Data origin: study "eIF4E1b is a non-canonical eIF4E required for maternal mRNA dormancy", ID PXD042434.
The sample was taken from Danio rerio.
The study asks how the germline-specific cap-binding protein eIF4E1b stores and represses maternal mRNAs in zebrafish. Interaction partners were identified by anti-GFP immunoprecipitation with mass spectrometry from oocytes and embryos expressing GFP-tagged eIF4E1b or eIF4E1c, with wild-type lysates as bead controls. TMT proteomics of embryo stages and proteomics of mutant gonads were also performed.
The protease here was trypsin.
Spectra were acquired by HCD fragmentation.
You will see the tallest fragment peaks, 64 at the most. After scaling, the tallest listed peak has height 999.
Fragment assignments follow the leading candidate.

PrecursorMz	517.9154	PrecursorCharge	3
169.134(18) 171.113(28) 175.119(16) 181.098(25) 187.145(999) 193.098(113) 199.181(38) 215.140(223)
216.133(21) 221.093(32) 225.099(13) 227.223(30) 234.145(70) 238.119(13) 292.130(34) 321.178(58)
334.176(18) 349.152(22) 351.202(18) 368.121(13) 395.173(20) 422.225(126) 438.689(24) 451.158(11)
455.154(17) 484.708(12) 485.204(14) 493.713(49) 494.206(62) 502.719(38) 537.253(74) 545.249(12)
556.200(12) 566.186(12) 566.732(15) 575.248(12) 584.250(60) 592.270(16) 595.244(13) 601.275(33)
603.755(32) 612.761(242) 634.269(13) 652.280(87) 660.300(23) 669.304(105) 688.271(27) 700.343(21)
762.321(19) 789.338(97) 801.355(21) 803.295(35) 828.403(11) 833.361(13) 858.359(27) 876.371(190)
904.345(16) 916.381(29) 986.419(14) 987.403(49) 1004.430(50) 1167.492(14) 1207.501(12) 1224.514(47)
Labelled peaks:
- y2 +SK, 234.145
- y3 +S, 321.178
- y4 +T, 422.225
- y5 +D, 537.253
- y6 +D, 652.280
- y7 +H, 789.338
- y7^2, 395.173
- y8 +S, 876.371
- y8^2, 438.689
- y9 +Q, 1004.430
- y9^2, 502.719
- y10 +Y, 1167.492
- y10^2, 584.250
- y11 +G, 1224.514
- y11^2, 612.761
- y12^2 +I, 669.304
- b2 +TL, 215.140
- y2-H2O, 216.133
- y6-H2O, 634.269
- y8-H2O, 858.359
- y9-H2O, 986.419
- y9-NH3, 987.403
- y9-H2O^2, 493.713
- y9-NH3^2, 494.206
- y10-H2O^2, 575.248
- y11-H2O^2, 603.755
- y12-H2O^2, 660.300
- a2, 187.145
- int IG, 171.113
- int GY-CO, 193.098
- int GY, 221.093
- int SH, 225.099
- int YQ, 292.130
- int IGY, 334.176
- int GYQ, 349.152
- int HDD, 368.121
- int SHDD, 455.154
Suggested sequence: TLIGYQSHDDTSSK
Assignment confidence: secure, 99%
Modified residues: none; Theoretical neutral mass: 1550.7213 Da; Error: +2.0 ppm; Bond coverage: 11 of 13; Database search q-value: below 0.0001; From protein: Eukaryotic translation initiation factor 4E family member 1c isoform X1 (eif4e1c, A0AC58H109); Residues: 240-253; Organism: Danio rerio